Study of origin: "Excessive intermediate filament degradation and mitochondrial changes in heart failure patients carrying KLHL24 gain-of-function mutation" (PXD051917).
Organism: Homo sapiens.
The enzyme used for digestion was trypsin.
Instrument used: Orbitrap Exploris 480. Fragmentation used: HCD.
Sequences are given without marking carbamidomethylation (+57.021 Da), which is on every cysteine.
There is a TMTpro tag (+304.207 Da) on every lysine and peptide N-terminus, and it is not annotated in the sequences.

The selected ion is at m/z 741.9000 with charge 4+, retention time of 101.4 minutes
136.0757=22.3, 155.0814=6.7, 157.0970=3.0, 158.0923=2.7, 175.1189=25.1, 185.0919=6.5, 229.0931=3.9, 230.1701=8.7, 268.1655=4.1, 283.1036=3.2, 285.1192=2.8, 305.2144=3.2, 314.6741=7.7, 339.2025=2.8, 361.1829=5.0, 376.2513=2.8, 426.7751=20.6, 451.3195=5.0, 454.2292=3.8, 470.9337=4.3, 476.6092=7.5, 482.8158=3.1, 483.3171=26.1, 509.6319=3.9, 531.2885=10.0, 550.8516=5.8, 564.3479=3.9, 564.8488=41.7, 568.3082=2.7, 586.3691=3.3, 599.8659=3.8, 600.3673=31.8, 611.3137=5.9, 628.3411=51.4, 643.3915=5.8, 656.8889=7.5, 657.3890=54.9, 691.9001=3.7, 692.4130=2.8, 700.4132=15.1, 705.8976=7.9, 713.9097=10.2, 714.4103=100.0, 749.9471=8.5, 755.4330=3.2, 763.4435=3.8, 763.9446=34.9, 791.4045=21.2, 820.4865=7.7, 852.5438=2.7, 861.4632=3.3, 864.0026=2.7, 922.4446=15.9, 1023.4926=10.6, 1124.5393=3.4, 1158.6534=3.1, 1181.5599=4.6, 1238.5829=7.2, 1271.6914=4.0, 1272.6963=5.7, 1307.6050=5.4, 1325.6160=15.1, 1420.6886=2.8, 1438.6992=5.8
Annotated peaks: 714.4103 b7++; 657.3890 b6++; 628.3411 y6+; 564.8488 b4++; 763.9446 b8++; 600.3673 b5++; 483.3171 b3++; 175.1189 y1+; 136.0757 immonium Y; 791.4045 y7+; 426.7751 b2++; 922.4446 y8+; 1325.6160 y13+; 1023.4926 y9+; 531.2885 y5+; 705.8976 b7-NH3++; 820.4865 b9++; 314.6741 y6++; 1238.5829 y12+; 155.0814 PG internal; 611.3137 y6-NH3+; 1438.6992 y14+; 1307.6050 y13-H2O+; 361.1829 y3+; 1181.5599 y11+; 268.1655 PGI internal; 229.0931 NN internal; 454.2292 PGIAD internal; 1124.5393 y10+; 755.4330 b8-NH3++; 305.2144 whole tag; 1420.6886 y14-H2O+; 339.2025 PGIA internal; 864.0026 b10++; 158.0923 y1-NH3+; 852.5438 b2+
Shortlist:
1. KDLYANNVLSGGTTMYPGIADR (very strong, 99%)
PTMs: only the fixed ones | Chemical formula: C118[13C]14H212N30[15N]4O40S | Error: +1.2 ppm | Explained intensity: 80% | Bonds covered: 18 of 21 | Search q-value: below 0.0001 | Neutral mass: 2963.571 Da | Order not shown by the fragments: K1-D2, G18-I19, A20-D21